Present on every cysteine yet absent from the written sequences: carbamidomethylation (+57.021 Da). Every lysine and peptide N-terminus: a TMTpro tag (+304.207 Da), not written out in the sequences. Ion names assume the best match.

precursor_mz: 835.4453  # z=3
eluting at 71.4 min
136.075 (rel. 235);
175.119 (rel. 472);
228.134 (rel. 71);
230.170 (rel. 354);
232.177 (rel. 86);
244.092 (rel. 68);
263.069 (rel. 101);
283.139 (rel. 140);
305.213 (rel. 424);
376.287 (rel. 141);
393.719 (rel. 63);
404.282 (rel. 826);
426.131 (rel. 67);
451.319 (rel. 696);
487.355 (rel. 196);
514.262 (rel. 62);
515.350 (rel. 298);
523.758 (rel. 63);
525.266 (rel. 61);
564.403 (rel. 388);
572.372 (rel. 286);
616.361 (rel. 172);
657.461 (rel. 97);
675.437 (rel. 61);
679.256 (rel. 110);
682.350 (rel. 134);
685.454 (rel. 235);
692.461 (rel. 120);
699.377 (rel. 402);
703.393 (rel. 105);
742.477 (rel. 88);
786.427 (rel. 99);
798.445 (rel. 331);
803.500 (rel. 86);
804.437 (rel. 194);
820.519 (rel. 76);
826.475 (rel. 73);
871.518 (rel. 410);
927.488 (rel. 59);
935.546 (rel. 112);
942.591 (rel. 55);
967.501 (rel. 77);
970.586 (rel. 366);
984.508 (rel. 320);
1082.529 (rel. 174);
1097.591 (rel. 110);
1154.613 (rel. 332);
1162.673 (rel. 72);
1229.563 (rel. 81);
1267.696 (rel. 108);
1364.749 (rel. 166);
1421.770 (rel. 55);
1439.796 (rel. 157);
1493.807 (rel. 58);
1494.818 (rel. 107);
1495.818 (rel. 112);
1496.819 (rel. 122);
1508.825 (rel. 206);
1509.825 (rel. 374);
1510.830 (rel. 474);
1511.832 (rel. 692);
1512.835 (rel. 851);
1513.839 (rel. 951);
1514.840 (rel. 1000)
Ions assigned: 451.319 (y1 +K) | 564.403 (y2 +I) | 692.461 (y3 +Q) | 820.519 (y4 +Q) | 935.546 (y5 +D) | 1162.673 (y8 +GGL) | 404.282 (b1 +V) | 616.361 (b3 +PD) | 703.393 (b4 +S) | 804.437 (b5 +T) | 967.501 (b6 +Y) | 1082.529 (b7 +D) | 1229.563 (b8 +M[Oxidation]) | 675.437 (y3-NH3) | 803.500 (y4-NH3) | 786.427 (b5-H2O) | 376.287 (a1) | 228.134 (int IGG) | 426.131 (int YDM[Oxidation]) | 679.256 (int PDSTYD) | 136.075 (Y immonium) | 305.213 (intact tag)
Leading candidate: VPDSTYDM[Oxidation]IGGLDQQIK
Assignment confidence: 99%
Calculated mass: 2503.3125 Da
Error: +0.6 ppm
Backbone bonds with an ion: 13 of 16
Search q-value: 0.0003

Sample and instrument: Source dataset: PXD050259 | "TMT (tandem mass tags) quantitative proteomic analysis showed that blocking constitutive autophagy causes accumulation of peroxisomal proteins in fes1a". Sampled organism(s): Arabidopsis thaliana. The sample: material: seedlings; medium: MS solid medium. The enzyme used for digestion was trypsin. MS2 spectra: HCD, acquired on Q Exactive HF.